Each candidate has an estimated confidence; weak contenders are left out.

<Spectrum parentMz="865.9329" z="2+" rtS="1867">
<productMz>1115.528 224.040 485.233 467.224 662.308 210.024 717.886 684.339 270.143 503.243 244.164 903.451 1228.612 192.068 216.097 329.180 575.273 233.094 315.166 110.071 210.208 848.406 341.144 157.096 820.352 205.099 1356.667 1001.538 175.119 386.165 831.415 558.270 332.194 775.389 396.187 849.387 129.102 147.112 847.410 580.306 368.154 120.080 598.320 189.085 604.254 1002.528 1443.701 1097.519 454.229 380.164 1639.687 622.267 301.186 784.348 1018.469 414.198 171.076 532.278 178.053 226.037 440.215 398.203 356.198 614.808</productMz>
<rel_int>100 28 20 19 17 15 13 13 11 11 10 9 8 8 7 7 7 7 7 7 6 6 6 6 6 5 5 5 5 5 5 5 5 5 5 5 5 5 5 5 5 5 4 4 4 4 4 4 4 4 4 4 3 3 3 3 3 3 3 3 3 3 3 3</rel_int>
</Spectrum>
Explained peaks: y1-H2O = 129.102, y1 = 147.112, b2-H2O = 171.076, b2 = 189.085, internal SGA = 216.097, b3-H2O = 270.143, y4-NH3 = 315.166, internal QIS = 329.180, y4 = 332.194, internal PDQ = 341.144, b5-H2O = 414.198, internal IPDQ = 454.229, b6-H2O = 485.233, b6 = 503.243, y12++ = 558.270, y7 = 575.273, b7-H2O = 598.320, y13++ = 614.808, y8 = 662.308, y9 = 775.389, y10 = 903.451, y11 = 1018.469, y12-H2O = 1097.519, y12 = 1115.528, y13 = 1228.612, y15 = 1356.667, y16 = 1443.701
Plausible peptides: {"STVSGAIPDQISGGEGGAK": "99%"}
Chemical formula: C71H119N21O29
Monoisotopic mass: 1729.8483 Da
Explained intensity: 53%
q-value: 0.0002
Order not shown by the fragments: S1-T2, G5-A6, G13-E15, G16-A18

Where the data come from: Proteolysis: trypsin. Source instrument: Q Exactive HF.